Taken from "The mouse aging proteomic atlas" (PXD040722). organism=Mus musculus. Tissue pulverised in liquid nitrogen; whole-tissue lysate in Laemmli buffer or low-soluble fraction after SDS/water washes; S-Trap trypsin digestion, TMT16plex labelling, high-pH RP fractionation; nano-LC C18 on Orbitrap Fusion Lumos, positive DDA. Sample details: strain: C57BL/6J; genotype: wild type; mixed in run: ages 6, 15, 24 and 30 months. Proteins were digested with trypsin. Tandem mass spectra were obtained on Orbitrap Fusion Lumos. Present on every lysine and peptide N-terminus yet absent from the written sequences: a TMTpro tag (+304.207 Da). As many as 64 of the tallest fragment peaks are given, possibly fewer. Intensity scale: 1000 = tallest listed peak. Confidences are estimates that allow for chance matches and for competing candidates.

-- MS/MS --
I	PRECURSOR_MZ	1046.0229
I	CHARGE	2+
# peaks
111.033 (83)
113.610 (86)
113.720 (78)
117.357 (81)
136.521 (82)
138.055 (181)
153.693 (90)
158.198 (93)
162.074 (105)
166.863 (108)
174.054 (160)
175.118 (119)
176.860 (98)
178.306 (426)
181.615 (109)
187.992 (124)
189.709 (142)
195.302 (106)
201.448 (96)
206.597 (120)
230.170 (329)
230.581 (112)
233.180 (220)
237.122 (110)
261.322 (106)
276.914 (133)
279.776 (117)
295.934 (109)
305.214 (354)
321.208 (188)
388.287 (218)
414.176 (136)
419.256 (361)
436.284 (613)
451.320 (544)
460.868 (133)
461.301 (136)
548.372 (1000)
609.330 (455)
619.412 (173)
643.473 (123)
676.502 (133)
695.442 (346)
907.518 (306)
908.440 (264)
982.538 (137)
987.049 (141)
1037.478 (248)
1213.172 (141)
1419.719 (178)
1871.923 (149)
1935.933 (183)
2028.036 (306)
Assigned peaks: 451.320 (y1 +K), 548.372 (y2 +P), 695.442 (y3 +F), 907.518 (y5 +PD), 419.256 (b1 +N), 609.330 (b2 +W[Trp->Kynurenin]), 908.440 (b5 +PSD), 1037.478 (b6 +E), 305.214 (intact tag)
Proposed peptide: NW[Trp->Kynurenin]PSDEM[Oxidation]PDFPK
Confidence in the match: high
Also possible: nothing close
Chemical formula: C81[13C]14H141N17[15N]4O29S; Calculated mass: 2090.0276 Da; Share of listed intensity explained: 36%; Measured neutral mass: 2090.031 Da